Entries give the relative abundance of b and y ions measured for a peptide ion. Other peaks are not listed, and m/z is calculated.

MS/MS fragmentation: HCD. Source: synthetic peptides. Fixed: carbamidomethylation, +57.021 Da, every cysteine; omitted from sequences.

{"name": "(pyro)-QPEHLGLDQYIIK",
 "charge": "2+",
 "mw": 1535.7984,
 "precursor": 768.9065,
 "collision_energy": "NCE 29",
 "Mz": [147.1128, 209.0921, 260.1969, 373.2809, 379.6952, 437.2087, 475.1936, 501.2380, 536.3442, 582.7697, 588.2776, 600.3428, 639.3117, 645.2991, 664.4028, 664.8641, 758.3832, 779.4298, 873.4101, 892.5139, 949.5353, 1001.4687, 1062.6194, 1164.5320, 1199.6783, 1277.6161, 1328.7208, 1390.7002],
 "int": [5498, 300, 8198, 2200, 100, 800, 10000, 1100, 1000, 1700, 6099, 2800, 300, 2200, 2200, 800, 2300, 1600, 2800, 700, 7100, 3899, 2500, 4900, 100, 4299, 200, 1500],
 "label": ["y1", "b2", "y2", "y3", "b7^2+", "b8^2+", "b4", "b9^2+", "y4", "b10^2+", "b5", "y10^2+", "b11^2+", "b6", "y5", "y11^2+", "b7", "y6", "b8", "y7", "y8", "b9", "y9", "b10", "y10", "b11", "y11", "b12"]}

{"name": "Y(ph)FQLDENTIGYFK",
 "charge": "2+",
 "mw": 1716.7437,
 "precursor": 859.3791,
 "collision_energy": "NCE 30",
 "Mz": [147.1128, 294.1812, 391.1053, 457.2445, 514.2660, 519.1639, 627.3501, 632.2480, 728.3978, 842.4407, 971.4833, 1086.5103, 1199.5942, 1327.6528],
 "int": [1600, 3799, 5898, 1300, 7998, 6001, 2500, 1200, 1500, 3101, 2900, 10000, 9702, 1899],
 "label": ["y1", "y2", "b2", "y3", "y4", "b3", "y5", "b4", "y6", "y7", "y8", "y9", "y10", "y11"]}

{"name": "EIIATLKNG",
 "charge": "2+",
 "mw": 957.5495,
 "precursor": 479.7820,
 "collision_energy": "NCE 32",
 "Mz": [190.0822, 243.1339, 318.1772, 356.2180, 431.2613, 528.3028, 532.3090, 603.3461, 641.3868, 716.4301],
 "int": [1163, 7905, 9302, 1395, 3721, 2094, 6978, 10000, 1395, 5581],
 "label": ["y2", "b2", "y3", "b3", "y4", "b5", "y5", "y6", "b6", "y7"]}

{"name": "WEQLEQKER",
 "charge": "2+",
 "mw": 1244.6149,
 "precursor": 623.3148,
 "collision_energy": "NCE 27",
 "Mz": [175.1190, 304.1616, 316.1292, 432.2565, 444.1878, 465.7538, 530.2751, 557.2719, 560.3151, 686.3144, 689.3577, 802.4418, 814.3730, 930.5003, 1059.5430, 1071.5105],
 "int": [2100, 1500, 5000, 1200, 3301, 6499, 4900, 1000, 3201, 600, 5801, 6201, 400, 10000, 3301, 1600],
 "label": ["y1", "y2", "b2", "y3", "b3", "y7^2+", "y8^2+", "b4", "y4", "b5", "y5", "y6", "b6", "y7", "y8", "b8"]}

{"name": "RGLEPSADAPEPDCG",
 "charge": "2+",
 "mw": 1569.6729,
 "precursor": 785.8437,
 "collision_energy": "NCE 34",
 "Mz": [236.0699, 327.2139, 351.0969, 448.1497, 456.2565, 640.3413, 674.2450, 711.3784, 826.4053, 897.4424, 994.4952, 1123.5378, 1335.6176],
 "int": [5698, 200, 1600, 10000, 2700, 200, 1000, 400, 7900, 3301, 600, 7002, 1100],
 "label": ["y2", "b3", "y3", "y4", "b4", "b6", "y6", "b7", "b8", "b9", "b10", "b11", "b13"]}

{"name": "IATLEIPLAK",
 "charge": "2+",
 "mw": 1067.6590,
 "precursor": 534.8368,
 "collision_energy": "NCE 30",
 "Mz": [147.1128, 185.1284, 218.1499, 286.1761, 331.2340, 392.2524, 428.2867, 442.7762, 478.2948, 528.3028, 541.3708, 641.3868, 670.4134, 738.4396, 783.4974, 884.5452, 955.5823],
 "int": [900, 6099, 700, 2300, 100, 1200, 7402, 1000, 200, 500, 3301, 200, 9399, 300, 4500, 10000, 4199],
 "label": ["y1", "b2", "y2", "b3", "y3", "y7^2+", "y4", "y8^2+", "y9^2+", "b5", "y5", "b6", "y6", "b7", "y7", "y8", "y9"]}

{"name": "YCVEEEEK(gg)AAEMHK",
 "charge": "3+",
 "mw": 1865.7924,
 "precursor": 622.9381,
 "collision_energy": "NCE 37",
 "Mz": [147.1128, 284.1717, 324.1013, 415.2122, 423.1697, 464.7371, 544.2548, 552.2123, 593.7797, 615.2919, 686.3290, 928.4669, 1057.5095, 1186.5521, 1315.5947, 1444.6373],
 "int": [2300, 7202, 7402, 4099, 1100, 700, 3301, 500, 500, 6699, 10000, 3301, 2100, 1899, 1200, 1100],
 "label": ["y1", "y2", "b2", "y3", "b3", "y7^2+", "y4", "b4", "y9^2+", "y5", "y6", "y7", "y8", "y9", "y10", "y11"]}

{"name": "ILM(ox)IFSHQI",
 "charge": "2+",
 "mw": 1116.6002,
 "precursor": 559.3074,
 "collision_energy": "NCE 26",
 "Mz": [132.1019, 227.1754, 260.1605, 374.2108, 397.2194, 446.2233, 484.2514, 487.2949, 493.7600, 502.7653, 631.3198, 634.3633, 744.4039, 858.4542, 891.4393, 986.5128, 1004.5234],
 "int": [200, 3899, 500, 3799, 1100, 3101, 1899, 700, 700, 3301, 4299, 300, 5098, 300, 10000, 200, 1899],
 "label": ["y1", "b2", "y2", "b3", "y3", "y7^2+", "y4", "b4", "b8^2+", "y8^2+", "y5", "b5", "y6", "b7", "y7", "b8", "y8"]}

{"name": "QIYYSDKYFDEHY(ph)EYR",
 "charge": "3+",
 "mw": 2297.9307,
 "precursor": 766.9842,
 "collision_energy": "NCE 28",
 "Mz": [175.1190, 242.1499, 338.1823, 424.1604, 488.6817, 546.1951, 619.7293, 701.2610, 710.2545, 765.3085, 822.8220, 847.3134, 866.3380, 947.8696, 976.3560, 1029.4012, 1091.3829, 1238.4514, 1401.5148],
 "int": [800, 1600, 1899, 1700, 1300, 400, 800, 1000, 1300, 2200, 1801, 1000, 5400, 3999, 400, 10000, 1200, 900, 900],
 "label": ["y1", "b2", "y2", "y5^2+", "y6^2+", "y7^2+", "y8^2+", "y9^2+", "y4", "y10^2+", "y11^2+", "y5", "y12^2+", "y13^2+", "y6", "y14^2+", "y7", "y8", "y9"]}

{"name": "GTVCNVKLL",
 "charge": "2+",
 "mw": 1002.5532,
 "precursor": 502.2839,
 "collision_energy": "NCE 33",
 "Mz": [132.1019, 159.0764, 245.1860, 373.2809, 373.7151, 423.2493, 472.3493, 586.3923, 631.2868, 746.4229, 845.4913, 872.4658],
 "int": [4199, 3301, 3899, 6499, 1400, 1801, 1700, 3601, 2500, 10000, 2800, 2200],
 "label": ["y1", "b2", "y2", "y3", "y6^2+", "y7^2+", "y4", "y5", "b6", "y6", "y7", "b8"]}